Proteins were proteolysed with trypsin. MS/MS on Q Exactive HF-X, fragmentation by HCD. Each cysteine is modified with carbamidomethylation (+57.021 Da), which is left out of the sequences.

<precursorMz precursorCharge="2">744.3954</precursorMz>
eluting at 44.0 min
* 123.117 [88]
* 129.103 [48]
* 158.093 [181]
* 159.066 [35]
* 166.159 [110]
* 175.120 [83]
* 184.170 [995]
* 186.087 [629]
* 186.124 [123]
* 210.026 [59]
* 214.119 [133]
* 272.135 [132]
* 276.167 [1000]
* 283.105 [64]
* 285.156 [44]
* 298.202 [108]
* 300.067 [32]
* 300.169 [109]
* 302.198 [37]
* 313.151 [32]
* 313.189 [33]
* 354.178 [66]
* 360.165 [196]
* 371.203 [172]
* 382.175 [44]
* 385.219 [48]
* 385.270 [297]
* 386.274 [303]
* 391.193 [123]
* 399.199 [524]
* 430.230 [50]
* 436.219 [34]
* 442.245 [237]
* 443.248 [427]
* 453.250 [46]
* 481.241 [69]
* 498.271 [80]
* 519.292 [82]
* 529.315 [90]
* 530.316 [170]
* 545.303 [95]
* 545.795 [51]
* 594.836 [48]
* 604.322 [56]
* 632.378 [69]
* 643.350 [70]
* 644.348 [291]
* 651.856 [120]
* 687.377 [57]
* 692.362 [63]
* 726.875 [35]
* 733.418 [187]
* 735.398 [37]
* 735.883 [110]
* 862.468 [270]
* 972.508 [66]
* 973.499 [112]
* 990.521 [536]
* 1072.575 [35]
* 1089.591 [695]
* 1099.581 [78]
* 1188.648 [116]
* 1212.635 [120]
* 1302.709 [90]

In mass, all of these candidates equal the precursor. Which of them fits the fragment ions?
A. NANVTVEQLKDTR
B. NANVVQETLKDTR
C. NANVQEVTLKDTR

Choose B, NANVVQETLKDTR. Ion types: b and y; matched: 15 for A, 19 for B and 16 for C.

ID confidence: 0.99
Annotation: 175.120 -> y1, 276.167 -> y2, 391.193 -> y3, 519.292 -> y4, 632.378 -> y5, 733.418 -> y6, 862.468 -> y7, 990.521 -> y8, 1089.591 -> y9, 545.303 -> y9^2+, 1188.648 -> y10, 594.836 -> y10^2+, 1302.709 -> y11, 651.856 -> y11^2+, 687.377 -> y12^2+, 186.087 -> b2, 399.199 -> b4, 498.271 -> b5, 1212.635 -> b11, 972.508 -> y8-18, 973.499 -> y8-17, 1072.575 -> y9-17, 643.350 -> y11-17^2+, 283.105 -> b3-17, 382.175 -> b4-17, 481.241 -> b5-17, 158.093 -> a2, 272.135 -> a3, 371.203 -> a4, 735.398 -> precursor-18^2+, 735.883 -> precursor-17^2+, 186.124 -> int(NV-28), 214.119 -> int(NV), 285.156 -> int(ANV), 313.189 -> int(NVV)